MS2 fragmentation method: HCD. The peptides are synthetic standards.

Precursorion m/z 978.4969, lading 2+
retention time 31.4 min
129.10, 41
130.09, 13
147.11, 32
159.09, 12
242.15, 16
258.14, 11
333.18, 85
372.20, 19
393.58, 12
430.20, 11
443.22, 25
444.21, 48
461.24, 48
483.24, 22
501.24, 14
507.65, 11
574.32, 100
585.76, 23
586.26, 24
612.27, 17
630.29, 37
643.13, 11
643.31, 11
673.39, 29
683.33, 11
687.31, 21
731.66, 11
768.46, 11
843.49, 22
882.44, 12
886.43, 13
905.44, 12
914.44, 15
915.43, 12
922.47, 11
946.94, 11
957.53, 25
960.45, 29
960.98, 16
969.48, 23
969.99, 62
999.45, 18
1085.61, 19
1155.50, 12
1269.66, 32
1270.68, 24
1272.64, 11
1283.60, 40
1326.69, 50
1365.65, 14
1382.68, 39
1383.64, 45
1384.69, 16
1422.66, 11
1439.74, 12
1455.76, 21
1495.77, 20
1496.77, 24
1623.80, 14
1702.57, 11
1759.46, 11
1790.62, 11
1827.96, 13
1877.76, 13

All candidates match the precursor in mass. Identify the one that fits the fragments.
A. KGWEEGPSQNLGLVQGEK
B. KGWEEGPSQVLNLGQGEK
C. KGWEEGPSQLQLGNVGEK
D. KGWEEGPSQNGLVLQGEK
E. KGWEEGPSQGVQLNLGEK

D
b and y ions matched: 20 for A, 17 for B, 15 for C, 23 for D and 17 for E.

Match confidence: 99%
Peaks accounted for: 129.10 [y1-H2O], 130.09 [y1-NH3], 147.11 [y1], 159.09 [immonium W], 242.15 [LQ internal], 258.14 [y2-H2O], 333.18 [y3], 372.20 [b3], 443.22 [y4-H2O], 444.21 [y4-NH3], 461.24 [y4], 483.24 [b4-H2O], 501.24 [b4], 574.32 [y5], 585.76 [b11^2], 586.26 [b11^2+i], 612.27 [b5-H2O], 630.29 [b5], 673.39 [y6], 683.33 [b13-NH3^2], 687.31 [b6], 768.46 [y7-H2O], 843.49 [y8], 905.44 [b17^2], 914.44 [y17^2], 957.53 [y9], 969.48 [precursor-H2O^2], 969.99 [precursor-NH3^2], 999.45 [b9], 1085.61 [y10], 1269.66 [y12], 1283.60 [b12], 1326.69 [y13], 1365.65 [b13-NH3], 1382.68 [b13], 1455.76 [y14], 1495.77 [b14], 1496.77 [b14+i], 1623.80 [b15]